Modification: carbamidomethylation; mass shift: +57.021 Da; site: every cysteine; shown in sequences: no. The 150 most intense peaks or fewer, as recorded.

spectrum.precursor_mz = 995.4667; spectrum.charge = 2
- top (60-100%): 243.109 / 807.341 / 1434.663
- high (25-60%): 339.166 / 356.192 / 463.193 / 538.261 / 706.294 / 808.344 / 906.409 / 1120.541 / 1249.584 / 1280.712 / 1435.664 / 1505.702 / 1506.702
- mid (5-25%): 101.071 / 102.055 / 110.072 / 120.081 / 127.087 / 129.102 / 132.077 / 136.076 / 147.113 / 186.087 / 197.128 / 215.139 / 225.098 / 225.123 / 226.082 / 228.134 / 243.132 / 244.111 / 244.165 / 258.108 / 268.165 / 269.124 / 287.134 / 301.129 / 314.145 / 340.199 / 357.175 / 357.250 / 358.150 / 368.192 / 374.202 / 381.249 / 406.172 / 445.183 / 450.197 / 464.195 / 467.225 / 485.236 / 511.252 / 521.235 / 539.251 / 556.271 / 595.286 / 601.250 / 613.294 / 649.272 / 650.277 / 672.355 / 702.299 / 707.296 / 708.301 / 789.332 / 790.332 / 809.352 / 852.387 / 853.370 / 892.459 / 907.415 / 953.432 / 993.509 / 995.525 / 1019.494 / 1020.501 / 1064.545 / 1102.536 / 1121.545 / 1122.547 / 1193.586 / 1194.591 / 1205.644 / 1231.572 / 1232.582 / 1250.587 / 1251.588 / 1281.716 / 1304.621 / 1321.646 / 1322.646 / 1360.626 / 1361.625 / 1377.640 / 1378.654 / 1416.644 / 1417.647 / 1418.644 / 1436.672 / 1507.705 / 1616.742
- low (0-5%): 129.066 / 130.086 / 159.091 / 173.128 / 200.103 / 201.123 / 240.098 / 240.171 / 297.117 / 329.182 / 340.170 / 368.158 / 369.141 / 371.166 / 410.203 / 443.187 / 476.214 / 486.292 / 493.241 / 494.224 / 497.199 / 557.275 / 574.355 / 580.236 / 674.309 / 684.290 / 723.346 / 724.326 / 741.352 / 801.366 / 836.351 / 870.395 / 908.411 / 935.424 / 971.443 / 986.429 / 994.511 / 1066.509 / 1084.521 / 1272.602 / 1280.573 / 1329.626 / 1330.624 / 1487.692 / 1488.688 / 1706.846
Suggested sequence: ELNQAGQETLVTGWGYHS
Certainty: confident, 99%
Formula: C87H128N24O30
Theoretical neutral mass: 1988.9228 Da
Assigned peaks: 101.071 [immonium Q], 102.055 [a1], 110.072 [immonium H], 129.066 [internal AG], 136.076 [immonium Y], 159.091 [immonium W], 173.128 [internal VT-CO], 186.087 [internal GQ], 200.103 [internal QA], 201.123 [internal VT], 215.139 [a2], 225.098 [y2-H2O], 225.123 [b2-H2O], 228.134 [internal LN], 240.098 [internal QE-H2O], 243.109 [y2], 243.132 [b2], 244.111 [y2 iso1], 258.108 [internal QE], 301.129 [internal YH], 314.145 [internal NQA], 329.182 [a3], 339.166 [b3-H2O], 340.170 [b3-H2O iso1], 356.192 [internal LNQ], 357.175 [b3], 358.150 [internal GYH], 371.166 [internal NQAG], 406.172 [y3], 445.183 [y4-H2O], 463.193 [y4], 464.195 [internal GWGY], 467.225 [b4-H2O], 485.236 [b4], 538.261 [b5-H2O], 556.271 [b5], 557.275 [b5 iso1], 595.286 [b6-H2O], 613.294 [b6], 649.272 [y5], 650.277 [y5 iso1], 706.294 [y6], 707.296 [y6 iso1], 708.301 [y6 iso2], 723.346 [b7-H2O], 724.326 [b7-NH3], 741.352 [b7], 789.332 [y7-H2O], 790.332 [y7-H2O iso1], 807.341 [y7], 808.344 [y7 iso1], 809.352 [y7 iso2], 852.387 [b8-H2O], 853.370 [b8-NH3], 870.395 [b8], 906.409 [y8], 907.415 [y8 iso1], 908.411 [y8 iso2], 953.432 [b9-H2O], 971.443 [b9], 1019.494 [y9], 1020.501 [y9 iso1], 1066.509 [b10-H2O], 1084.521 [b10], 1102.536 [y10-H2O], 1120.541 [y10], 1121.545 [y10 iso1], 1122.547 [y10 iso2], 1231.572 [y11-H2O], 1232.582 [y11-H2O iso1], 1249.584 [y11], 1250.587 [y11 iso1], 1251.588 [y11 iso2], 1360.626 [y12-NH3], 1361.625 [y12-NH3 iso1], 1377.640 [y12], 1378.654 [y12 iso1], 1416.644 [y13-H2O], 1417.647 [y13-H2O iso1], 1418.644 [y13-H2O iso2], 1434.663 [y13], 1435.664 [y13 iso1], 1436.672 [y13 iso2], 1487.692 [y14-H2O], 1488.688 [y14-H2O iso1], 1505.702 [y14], 1506.702 [y14 iso1], 1507.705 [y14 iso2], 1616.742 [y15-NH3]

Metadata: Source organism: Homo sapiens. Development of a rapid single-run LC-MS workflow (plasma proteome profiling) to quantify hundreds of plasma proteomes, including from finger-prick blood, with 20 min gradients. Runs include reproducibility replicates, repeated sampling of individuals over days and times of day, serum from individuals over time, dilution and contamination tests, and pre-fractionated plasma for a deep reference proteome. The sample: extract: depleted plasma, basic reversed-phase peptide fraction; fraction: 8. Fragmented using HCD.